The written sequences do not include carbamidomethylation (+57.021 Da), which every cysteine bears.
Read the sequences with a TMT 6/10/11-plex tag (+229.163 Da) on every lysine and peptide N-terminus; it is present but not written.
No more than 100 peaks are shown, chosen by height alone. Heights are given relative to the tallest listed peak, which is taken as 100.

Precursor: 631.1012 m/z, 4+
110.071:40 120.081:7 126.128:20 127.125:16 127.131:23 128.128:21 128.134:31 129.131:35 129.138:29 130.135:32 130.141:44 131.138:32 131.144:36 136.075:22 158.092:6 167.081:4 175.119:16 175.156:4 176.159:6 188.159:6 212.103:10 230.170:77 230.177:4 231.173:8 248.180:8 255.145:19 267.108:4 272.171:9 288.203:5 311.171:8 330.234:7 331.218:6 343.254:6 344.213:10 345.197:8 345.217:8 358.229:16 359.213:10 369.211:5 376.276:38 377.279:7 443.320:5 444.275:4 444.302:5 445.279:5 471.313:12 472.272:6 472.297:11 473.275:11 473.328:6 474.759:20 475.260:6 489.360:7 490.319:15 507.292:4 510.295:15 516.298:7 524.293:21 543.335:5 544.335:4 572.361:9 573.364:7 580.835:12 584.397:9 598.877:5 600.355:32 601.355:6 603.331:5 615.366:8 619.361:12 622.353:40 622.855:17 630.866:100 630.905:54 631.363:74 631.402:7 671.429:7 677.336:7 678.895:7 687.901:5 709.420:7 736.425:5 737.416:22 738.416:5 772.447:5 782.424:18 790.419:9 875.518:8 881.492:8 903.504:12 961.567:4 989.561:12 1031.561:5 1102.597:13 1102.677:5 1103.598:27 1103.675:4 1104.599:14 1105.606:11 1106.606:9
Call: EIQHPNVITLHEVYENK
Match probability: 0.99
Chemical formula: C108[13C]8H183N27[15N]2O33; Calculated monoisotopic mass: 2520.3742 Da; Bond coverage: 13 of 16; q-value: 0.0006; Species: Sus scrofa
Assigned peaks:
- 110.071: imm(H)
- 126.128: reporter ion
- 127.125: reporter ion
- 127.131: reporter ion
- 128.128: reporter ion
- 128.134: reporter ion
- 129.131: reporter ion
- 129.138: reporter ion
- 130.135: reporter ion
- 130.141: reporter ion
- 131.138: reporter ion
- 131.144: reporter ion
- 136.075: imm(Y)
- 230.170: tag ion
- 231.173: tag ion iso1
- 311.171: internal-PNV
- 331.218: a1
- 359.213: b1
- 369.211: b4^2
- 376.276: y1
- 377.279: y1 iso1
- 444.302: a2
- 472.297: b2
- 474.759: b6^2
- 475.260: b6^2 iso1
- 490.319: y2
- 524.293: b7^2
- 572.361: a3
- 573.364: a3 iso1
- 580.835: b8^2
- 600.355: b3
- 601.355: y3-H2O
- 619.361: y3
- 622.353: b9-H2O^2
- 622.855: b9-H2O^2 iso1
- 678.895: b10-H2O^2
- 687.901: b10^2
- 709.420: a4
- 737.416: b4
- 738.416: b4 iso1
- 782.424: y4
- 881.492: y5
Apparently also in the isolation window: QLLSFGNPR, 2+, precursor 630.87. Ions: y1 175.119, y2 272.171, b2 471.313, b3 584.397, b4 671.429, y6 677.336, y7 790.419, b6 875.518, y8 903.504, b7 989.561

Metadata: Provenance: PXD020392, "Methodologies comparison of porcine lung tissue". The origin of the sample is Sus scrofa domesticus. Recorded for this sample: material: lung tissue; tmt mix: control and hydrogen sulfide inhalation lung samples; fraction: fraction 4. Cleavage enzyme: trypsin. The instrument was Orbitrap Fusion Lumos, and the fragmentation method was HCD.